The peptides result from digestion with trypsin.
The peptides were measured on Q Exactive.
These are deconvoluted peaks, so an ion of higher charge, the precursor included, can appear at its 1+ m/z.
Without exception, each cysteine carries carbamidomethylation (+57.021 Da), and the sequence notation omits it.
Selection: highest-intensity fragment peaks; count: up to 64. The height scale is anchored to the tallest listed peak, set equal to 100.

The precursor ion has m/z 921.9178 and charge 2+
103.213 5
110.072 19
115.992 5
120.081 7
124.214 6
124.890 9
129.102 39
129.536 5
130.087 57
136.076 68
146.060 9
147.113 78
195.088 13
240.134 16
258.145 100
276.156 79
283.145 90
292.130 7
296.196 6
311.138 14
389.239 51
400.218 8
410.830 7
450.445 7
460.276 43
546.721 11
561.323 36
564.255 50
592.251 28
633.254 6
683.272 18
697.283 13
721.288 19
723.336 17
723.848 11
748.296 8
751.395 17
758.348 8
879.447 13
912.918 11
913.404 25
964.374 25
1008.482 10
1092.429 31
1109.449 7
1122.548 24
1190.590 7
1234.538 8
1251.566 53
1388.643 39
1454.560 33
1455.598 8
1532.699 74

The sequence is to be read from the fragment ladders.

Converting the precursor at m/z 921.9178 (2+) to neutral mass gives 1841.821 Da.

Start at 19.018 (water plus a proton) and follow the y series from the C-terminus:
y1 147.113: +128.095 = K
y2 276.156: +129.043 = E
y3 389.239: +113.083 = L/I
y4 460.276: +71.037 = A
y5 561.323: +101.047 = T
y6 751.395: +190.072 = W(+3.99)
y7 879.447: +128.052 = Q
y8 1008.482: +129.035 = E
y10 1251.566: +243.084 = a gap that could be D + Q, or E + N, or G + W
y11 1388.643: +137.077 = H
y13 1532.699: +144.056 = a gap that could be G + S
MH+ exceeds the last y ion by 310.13, corresponding to a gap that could be F + Y

Take a proton (1.007) as the start and read the b series from the N-terminus:
b2 311.138: +310.131 = a gap that could be F + Y
b? 592.251: +281.113 = residues not identified by this step
b? 721.288: +129.037 = E
b? 964.374: +243.086 = a gap that could be D + Q, or E + N, or G + W
b? 1092.429: +128.055 = Q

Across the two ladders, b 721.288 to the complement of y 1008.482: 114.07 = N

That gives [gap 310.131][gap 144.056]HENEQW[+3.9949]TALEK; these steps do not settle the rest. Each L may be isoleucine.

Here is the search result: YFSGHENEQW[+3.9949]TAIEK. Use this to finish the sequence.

310.131: YF, 310.132 by calculation
144.056: SG, 144.053 by calculation
Peptide mass: 1841.822 Da (calculated).

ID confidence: probable, 90%
Labelled peaks:
mz,ion
147.11,y1+ +K
276.16,y2+ +E
389.24,y3+ +I
460.28,y4+ +A
561.32,y5+ +T
751.40,y6+ +W[+3.9949]
879.45,y7+ +Q
1008.48,y8+ +E
1122.55,y9+ +N
1251.57,y10+ +E
1388.64,y11+ +H
723.34,y12++ +G
1532.70,y13+ +S
311.14,b2+ +YF
592.25,b5+ +SGH
721.29,b6+ +E
964.37,b8+ +NE
1092.43,b9+ +Q
546.72,b9++
129.10,y1-H2O+
130.09,y1-NH3+
258.15,y2-H2O+
1234.54,y10-NH3+
758.35,y13-NH3++
633.25,b10-NH3++
683.27,b11-H2O++
283.15,a2+
564.26,a5+
912.92,parent-H2O++
913.40,parent-NH3++
195.09,int. GH
292.13,int. W[+3.9949]T
110.07,imm. H
120.08,imm. F
136.08,imm. Y